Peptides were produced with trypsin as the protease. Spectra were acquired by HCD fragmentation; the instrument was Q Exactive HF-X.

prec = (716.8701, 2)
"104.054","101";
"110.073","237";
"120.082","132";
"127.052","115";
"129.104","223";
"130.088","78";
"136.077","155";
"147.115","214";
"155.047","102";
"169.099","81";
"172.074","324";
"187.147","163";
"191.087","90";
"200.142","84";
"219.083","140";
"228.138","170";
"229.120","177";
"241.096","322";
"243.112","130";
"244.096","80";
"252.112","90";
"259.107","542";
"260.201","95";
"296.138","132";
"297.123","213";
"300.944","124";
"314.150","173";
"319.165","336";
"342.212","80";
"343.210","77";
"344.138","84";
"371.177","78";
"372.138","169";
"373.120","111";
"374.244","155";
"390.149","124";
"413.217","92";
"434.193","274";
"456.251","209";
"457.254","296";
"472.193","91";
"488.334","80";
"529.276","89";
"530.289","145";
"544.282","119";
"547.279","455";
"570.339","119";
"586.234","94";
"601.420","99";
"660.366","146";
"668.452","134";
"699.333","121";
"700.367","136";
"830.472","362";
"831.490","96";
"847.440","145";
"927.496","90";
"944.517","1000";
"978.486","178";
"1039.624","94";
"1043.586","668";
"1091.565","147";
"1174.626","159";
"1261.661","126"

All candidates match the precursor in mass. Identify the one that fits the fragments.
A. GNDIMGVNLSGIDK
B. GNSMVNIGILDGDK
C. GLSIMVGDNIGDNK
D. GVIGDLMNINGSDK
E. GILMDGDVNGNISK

B, sequence GNSMVNIGILDGDK. b and y ion matches: 3 for A, 13 for B, 1 for C, 1 for D and 1 for E.

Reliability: very strong
Marked peaks: 147.12 is y1, 319.17 is y3, 434.19 is y4, 547.28 is y5, 660.37 is y6, 830.47 is y8, 944.52 is y9, 1043.59 is y10, 1174.63 is y11, 1261.66 is y12, 172.07 is b2, 259.11 is b3, 390.15 is b4, 129.10 is y1-18, 130.09 is y1-17, 927.50 is y9-17, 155.05 is b2-17, 241.10 is b3-18, 372.14 is b4-18, 373.12 is b4-17, 472.19 is b5-17, 586.23 is b6-17, 191.09 is SM-28 internal, 200.14 is NI-28 internal, 219.08 is SM internal, 228.14 is NI internal, 229.12 is LD internal, 104.05 is Imm-M